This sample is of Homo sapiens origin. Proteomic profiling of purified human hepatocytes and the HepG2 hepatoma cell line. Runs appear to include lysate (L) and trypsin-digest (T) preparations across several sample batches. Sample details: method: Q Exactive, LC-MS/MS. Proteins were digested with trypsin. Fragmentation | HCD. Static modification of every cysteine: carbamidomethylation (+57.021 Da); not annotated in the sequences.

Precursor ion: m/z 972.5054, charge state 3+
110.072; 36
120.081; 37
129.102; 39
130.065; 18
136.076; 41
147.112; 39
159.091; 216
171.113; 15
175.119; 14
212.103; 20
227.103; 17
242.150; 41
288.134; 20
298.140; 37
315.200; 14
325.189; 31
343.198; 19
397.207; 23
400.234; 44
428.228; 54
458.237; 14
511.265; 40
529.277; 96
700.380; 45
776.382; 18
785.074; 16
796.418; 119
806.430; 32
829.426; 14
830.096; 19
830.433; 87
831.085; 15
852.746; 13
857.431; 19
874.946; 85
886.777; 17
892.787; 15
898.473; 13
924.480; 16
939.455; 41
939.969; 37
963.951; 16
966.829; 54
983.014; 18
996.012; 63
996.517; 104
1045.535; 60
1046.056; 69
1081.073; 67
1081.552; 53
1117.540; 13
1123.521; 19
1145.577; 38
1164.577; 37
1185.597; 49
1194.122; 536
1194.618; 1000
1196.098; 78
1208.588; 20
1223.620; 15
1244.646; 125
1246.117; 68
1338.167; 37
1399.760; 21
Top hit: AGLWTPEAVIEHPDAVRQLHMEFLR
P(correct): 90%
Modifications: none | Monoisotopic mass: 2914.4912 Da | Measured neutral mass: 2914.494 Da | Order taken from the database: A1-L3, I10-E11, P13-D14, A15-L24
Fragment ions: 110.07 = immonium H | 120.08 = immonium F | 159.09 = immonium W | 171.11 = GL internal | 175.12 = y1+ | 227.10 = PE internal | 242.15 = b3+ | 288.13 = WT internal | 298.14 = PEA internal | 397.21 = PEAV internal | 400.23 = a4+ | 428.23 = b4+ | 458.24 = GLWT internal | 511.27 = b5-H2O+ | 529.28 = b5+ | 700.38 = y11++ | 806.43 = y13++ | 874.95 = y14++ | 966.83 = prec-NH3+++ | 996.01 = y16++ | 996.52 = y16++ isotope | 1045.54 = y17++ | 1081.07 = y18++ | 1145.58 = y19++ | 1185.60 = y20-NH3++ | 1194.12 = y20++ | 1194.62 = y20++ isotope | 1244.65 = y21++ | 1399.76 = y11+